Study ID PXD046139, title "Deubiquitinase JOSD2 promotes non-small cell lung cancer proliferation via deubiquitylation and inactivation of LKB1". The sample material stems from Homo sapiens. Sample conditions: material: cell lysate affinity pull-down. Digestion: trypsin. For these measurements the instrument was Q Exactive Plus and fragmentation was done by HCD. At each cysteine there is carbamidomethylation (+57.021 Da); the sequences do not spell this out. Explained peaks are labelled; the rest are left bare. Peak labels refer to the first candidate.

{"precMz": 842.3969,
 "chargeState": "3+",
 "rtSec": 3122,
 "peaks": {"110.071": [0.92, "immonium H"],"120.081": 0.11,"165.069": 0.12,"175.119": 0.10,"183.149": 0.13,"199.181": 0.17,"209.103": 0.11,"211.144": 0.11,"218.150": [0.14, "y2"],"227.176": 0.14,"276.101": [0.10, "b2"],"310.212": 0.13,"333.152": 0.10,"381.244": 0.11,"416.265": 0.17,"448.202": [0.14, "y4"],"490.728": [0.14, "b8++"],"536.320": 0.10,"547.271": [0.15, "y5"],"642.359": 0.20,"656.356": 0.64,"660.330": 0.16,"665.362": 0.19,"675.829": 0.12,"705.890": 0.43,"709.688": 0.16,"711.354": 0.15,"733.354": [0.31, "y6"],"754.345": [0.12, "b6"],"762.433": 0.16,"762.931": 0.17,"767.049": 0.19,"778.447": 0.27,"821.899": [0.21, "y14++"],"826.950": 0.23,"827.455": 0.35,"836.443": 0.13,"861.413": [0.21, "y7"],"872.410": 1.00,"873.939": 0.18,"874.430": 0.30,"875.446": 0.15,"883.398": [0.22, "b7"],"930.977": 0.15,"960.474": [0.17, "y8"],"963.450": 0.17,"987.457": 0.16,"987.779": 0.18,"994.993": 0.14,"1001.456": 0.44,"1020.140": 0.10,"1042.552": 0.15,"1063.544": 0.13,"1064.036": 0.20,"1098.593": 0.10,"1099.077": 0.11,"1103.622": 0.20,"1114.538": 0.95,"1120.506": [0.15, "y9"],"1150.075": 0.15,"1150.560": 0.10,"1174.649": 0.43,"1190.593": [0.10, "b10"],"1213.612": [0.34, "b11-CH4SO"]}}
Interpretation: M[Oxidation]QLDLHEPPLSQCVQWVDDAK
Conf.: confident, 99%
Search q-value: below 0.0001
Protein match: Lysine-specific demethylase RSBN1L (RSBN1L, Q6PCB5)
Position in protein: 623-643
Taxon: Homo sapiens
Precursor neutral mass: 2524.169 Da